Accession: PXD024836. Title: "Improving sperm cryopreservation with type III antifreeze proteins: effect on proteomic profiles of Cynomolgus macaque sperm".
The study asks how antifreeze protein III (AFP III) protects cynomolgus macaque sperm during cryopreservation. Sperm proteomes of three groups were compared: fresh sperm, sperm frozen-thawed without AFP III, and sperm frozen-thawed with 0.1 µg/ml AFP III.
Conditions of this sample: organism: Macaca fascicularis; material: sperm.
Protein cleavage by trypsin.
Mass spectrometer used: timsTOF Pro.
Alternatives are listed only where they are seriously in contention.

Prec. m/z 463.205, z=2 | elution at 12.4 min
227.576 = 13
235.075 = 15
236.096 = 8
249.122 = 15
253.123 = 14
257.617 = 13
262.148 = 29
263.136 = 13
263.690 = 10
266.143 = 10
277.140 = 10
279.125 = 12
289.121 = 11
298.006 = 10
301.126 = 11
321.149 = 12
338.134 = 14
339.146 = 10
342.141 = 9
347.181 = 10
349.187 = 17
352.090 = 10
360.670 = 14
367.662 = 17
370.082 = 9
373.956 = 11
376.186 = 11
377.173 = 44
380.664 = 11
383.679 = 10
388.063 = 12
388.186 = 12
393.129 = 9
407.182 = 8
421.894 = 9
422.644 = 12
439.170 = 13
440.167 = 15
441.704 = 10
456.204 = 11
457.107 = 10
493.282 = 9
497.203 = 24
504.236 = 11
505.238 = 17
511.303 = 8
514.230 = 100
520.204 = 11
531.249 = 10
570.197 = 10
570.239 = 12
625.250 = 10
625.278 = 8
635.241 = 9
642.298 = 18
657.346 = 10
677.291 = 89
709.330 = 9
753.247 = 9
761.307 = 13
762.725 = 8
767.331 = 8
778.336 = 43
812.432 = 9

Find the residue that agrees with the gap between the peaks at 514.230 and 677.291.
The spacing of 163.061 matches tyrosine (Y), whose residue mass is 163.063.

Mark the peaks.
[(249.122, "b(2)"), (257.617, "y(4)++"), (262.148, "y(2)"), (339.146, "y(5)++"), (377.173, "y(3)"), (380.664, "y(6)-H2O++"), (497.203, "y(4)-NH3"), (514.230, "y(4)"), (677.291, "y(5)"), (761.307, "y(6)-NH3"), (778.336, "y(6)")]

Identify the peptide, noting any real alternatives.
  FTYHDSR (prob. 99%)

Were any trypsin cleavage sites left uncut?
Zero.

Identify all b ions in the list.
b2.